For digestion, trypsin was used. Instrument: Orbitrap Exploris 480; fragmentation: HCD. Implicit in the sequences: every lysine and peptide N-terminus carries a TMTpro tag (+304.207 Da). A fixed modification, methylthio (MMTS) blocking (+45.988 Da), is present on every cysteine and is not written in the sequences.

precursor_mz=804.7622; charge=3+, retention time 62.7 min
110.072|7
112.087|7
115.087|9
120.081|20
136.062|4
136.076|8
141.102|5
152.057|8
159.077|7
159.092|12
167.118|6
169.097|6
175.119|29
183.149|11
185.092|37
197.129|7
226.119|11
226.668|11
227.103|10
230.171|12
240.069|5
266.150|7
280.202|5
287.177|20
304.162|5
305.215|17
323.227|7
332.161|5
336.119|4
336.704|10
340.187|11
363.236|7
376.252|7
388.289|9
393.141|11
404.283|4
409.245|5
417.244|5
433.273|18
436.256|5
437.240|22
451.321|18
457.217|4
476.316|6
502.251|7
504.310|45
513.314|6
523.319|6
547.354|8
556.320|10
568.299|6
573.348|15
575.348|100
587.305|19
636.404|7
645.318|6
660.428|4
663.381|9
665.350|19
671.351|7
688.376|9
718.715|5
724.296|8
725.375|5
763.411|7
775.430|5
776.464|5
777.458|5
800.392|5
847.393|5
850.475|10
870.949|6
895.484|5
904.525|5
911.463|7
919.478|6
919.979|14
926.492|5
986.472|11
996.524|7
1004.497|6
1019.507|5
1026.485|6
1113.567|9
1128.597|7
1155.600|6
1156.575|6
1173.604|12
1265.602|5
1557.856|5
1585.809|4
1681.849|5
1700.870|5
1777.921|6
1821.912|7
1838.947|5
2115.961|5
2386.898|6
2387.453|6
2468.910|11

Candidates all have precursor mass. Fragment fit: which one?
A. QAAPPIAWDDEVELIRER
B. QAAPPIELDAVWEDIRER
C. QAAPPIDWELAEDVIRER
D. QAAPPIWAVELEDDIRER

The answer is B, QAAPPIELDAVWEDIRER. Tally of matched b and y ions: 9 for A, 13 for B, 9 for C and 10 for D.

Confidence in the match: 0.99
Fragment annotation: {"imm. R-NH3": 112.087, "imm. W": 159.092, "y1": 175.119, "internal APP": 266.150, "y4++": 287.177, "y2": 304.162, "intact tag": 305.215, "internal PIE": 340.187, "b1": 433.273, "internal PPIE": 437.240, "a2": 476.316, "y7++": 502.251, "b2": 504.310, "a3": 547.354, "y4-NH3": 556.320, "internal PIELD": 568.299, "y4": 573.348, "b3": 575.348, "y9++": 587.305, "internal PPIELD": 665.350, "y5-NH3": 671.351, "y5": 688.376, "y6-NH3": 800.392, "y14++": 870.949, "y15++": 919.478, "y7-NH3": 986.472, "y9-H2O": 1155.600, "y9-NH3": 1156.575, "y9": 1173.604}